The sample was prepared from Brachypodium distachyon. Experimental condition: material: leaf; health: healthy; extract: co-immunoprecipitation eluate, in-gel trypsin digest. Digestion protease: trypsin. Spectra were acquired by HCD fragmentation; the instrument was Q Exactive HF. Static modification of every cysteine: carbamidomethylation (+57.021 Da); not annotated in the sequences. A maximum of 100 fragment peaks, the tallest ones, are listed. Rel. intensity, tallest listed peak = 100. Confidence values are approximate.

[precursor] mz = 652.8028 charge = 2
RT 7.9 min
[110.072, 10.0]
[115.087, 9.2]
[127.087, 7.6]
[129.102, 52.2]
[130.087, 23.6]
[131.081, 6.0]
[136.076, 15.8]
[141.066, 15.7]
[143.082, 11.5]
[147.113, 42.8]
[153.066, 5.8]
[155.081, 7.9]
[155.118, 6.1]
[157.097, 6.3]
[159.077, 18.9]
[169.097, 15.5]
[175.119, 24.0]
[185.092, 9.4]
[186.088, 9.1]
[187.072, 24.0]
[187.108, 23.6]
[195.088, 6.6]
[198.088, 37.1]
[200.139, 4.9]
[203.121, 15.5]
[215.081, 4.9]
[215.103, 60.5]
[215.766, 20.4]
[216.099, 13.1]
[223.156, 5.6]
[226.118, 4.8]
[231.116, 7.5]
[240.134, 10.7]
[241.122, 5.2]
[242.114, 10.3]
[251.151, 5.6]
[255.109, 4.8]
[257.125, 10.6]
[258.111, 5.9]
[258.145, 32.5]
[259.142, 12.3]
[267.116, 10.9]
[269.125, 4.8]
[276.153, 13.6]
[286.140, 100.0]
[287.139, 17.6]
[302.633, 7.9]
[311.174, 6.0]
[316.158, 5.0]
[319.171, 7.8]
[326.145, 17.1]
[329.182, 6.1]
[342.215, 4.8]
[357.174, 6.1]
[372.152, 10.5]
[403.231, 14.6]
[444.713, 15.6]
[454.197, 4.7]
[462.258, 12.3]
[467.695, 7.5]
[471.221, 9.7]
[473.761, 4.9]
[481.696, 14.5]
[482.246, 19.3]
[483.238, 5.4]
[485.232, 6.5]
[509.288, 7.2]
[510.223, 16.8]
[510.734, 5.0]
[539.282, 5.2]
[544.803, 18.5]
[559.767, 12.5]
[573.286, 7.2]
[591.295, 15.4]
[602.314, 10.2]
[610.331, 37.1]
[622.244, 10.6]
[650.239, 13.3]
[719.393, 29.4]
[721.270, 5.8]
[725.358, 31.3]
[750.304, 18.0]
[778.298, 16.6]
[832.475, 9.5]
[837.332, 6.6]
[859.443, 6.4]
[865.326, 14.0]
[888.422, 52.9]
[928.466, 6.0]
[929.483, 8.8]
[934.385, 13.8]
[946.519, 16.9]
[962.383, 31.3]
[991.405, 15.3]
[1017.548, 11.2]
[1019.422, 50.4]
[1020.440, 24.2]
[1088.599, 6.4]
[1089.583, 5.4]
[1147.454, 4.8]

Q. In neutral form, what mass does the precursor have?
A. Evaluating 2 × (m/z − 1.00728) gives 1303.591 Da.

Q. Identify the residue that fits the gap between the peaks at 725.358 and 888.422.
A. The match is tyrosine (Y): gap 163.064, residue mass 163.063.

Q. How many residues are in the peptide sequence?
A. Length: 11 residues.

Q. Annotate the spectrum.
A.
175.119  y1
319.171  y3
610.331  y5
725.358  y6
888.422  y7
444.713  y7++
559.767  y9++
187.072  b2
286.140  b3
159.077  a2
258.145  a3
136.076  imm(Y)

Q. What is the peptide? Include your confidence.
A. ADVMYDKYSGR (confident, 99%)

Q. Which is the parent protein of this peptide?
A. Small ribosomal subunit protein cS22 (LOC100825966, A0A0Q3ETT0), residues 98 to 108.

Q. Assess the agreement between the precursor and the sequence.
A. Error in ppm: +3.3 (calculated m/z 652.8006).